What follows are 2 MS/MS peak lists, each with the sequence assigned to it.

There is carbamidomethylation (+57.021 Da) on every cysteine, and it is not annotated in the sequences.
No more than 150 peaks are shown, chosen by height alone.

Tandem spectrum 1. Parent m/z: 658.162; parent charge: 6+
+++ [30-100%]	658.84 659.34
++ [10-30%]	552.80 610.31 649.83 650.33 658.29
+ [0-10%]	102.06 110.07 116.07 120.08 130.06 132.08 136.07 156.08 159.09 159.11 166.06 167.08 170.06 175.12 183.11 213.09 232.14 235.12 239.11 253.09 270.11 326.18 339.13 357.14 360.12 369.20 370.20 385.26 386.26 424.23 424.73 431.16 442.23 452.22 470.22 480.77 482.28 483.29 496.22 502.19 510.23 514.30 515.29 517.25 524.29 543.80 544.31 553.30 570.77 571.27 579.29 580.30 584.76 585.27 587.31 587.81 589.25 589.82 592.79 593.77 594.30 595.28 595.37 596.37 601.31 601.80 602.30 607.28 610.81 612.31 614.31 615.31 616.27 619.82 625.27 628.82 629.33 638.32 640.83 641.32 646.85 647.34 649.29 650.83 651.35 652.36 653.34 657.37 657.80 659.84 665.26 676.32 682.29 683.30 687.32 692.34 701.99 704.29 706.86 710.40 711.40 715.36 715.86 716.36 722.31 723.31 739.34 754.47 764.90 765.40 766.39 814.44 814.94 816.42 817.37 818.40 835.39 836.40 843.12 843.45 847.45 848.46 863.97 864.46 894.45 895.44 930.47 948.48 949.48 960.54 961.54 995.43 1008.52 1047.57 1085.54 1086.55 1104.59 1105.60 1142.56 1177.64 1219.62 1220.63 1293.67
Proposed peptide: WATHGEPSEVNAHPHVSEHIVVVHN[Deamidated]GIIENHEPLR selected as M+2
P(correct): 85%
Calculated mass: 3940.9357 Da
Assignments:
ion	m/z
immonium E	102.06
immonium H	110.07
immonium W	159.09
y1	175.12
y5^2	326.18
y3	385.26
y3 isotope	386.26
y4	514.30
y11-NH3^2	638.32
y11^2	646.85
y5	651.35
y5 isotope	652.36
b6	682.29
y12-NH3^2	706.86
y12^2	715.36
y12^2 isotope	715.86
y12^2 2nd isotope	716.36
b20^3	739.34
y13^2	764.90
y6	765.40
y14^2	814.44
y14^2 isotope	814.94
b15-NH3^2	817.37
y15^2	863.97
y15^2 isotope	864.46
y7	894.45
b9	995.43
y10	1177.64

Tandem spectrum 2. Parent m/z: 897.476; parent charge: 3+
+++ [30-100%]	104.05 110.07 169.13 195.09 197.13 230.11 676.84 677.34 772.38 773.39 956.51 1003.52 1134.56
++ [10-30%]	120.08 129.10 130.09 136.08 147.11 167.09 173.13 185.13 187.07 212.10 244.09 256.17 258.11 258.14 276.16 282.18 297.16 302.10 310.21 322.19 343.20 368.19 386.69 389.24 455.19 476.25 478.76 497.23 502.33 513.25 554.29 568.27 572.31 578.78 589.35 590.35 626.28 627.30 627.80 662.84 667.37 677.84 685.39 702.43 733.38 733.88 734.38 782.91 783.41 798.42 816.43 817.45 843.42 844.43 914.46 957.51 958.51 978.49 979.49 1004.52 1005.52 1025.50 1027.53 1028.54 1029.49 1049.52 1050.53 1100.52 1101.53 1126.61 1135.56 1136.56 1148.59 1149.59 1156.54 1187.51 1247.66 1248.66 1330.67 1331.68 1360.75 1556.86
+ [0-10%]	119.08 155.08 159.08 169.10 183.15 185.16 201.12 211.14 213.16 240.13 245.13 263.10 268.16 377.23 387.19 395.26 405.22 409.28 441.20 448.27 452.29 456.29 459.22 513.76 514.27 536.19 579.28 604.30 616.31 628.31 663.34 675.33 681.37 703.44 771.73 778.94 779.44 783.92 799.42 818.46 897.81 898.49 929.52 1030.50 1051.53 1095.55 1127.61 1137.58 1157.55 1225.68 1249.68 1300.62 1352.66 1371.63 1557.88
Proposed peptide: HGPLALIDADMPVIVVAPNNELLEK + a sodium ion in place of a proton (+21.982 Da) (site open)
P(correct): 90%
Assignments:
ion	m/z
immonium M	104.05
immonium H	110.07
y1-H2O	129.10
y1-NH3	130.09
y1	147.11
a2	167.09
b2	195.09
y2-H2O	258.14
internal GPL	268.16
y2	276.16
internal PLA	282.18
internal PVI	310.21
a4	377.23
y3	389.24
internal PLAL	395.26
b4	405.22
internal PVIV	409.28
internal PNNE	455.19
y8^2	478.76
b10^2	513.25
b10^2 isotope	513.76
y9^2	514.27
internal PNNEL	568.27
b11^2	578.78
b11^2 isotope	579.28
b6	589.35
b6 isotope	590.35
b12^2	627.30
b12^2 isotope	627.80
b12^2 2nd isotope	628.31
b13^2	676.84
b13^2 isotope	677.34
b13^2 2nd isotope	677.84
b7	702.43
b7 isotope	703.44
b14^2	733.38
b14^2 isotope	733.88
b14^2 2nd isotope	734.38
b15^2	782.91
b15^2 isotope	783.41
b15^2 2nd isotope	783.92
b8	817.45
b8 isotope	818.46
y8	956.51
y8 isotope	957.51
y8 2nd isotope	958.51
b10	1025.50
y9	1027.53
y9 isotope	1028.54
y10	1126.61
y10 isotope	1127.61
b11	1156.54
b11 isotope	1157.55
y11	1225.68
b13	1352.66

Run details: The digestion used trypsin. Precursors were fragmented using HCD; instrument: Q Exactive HF.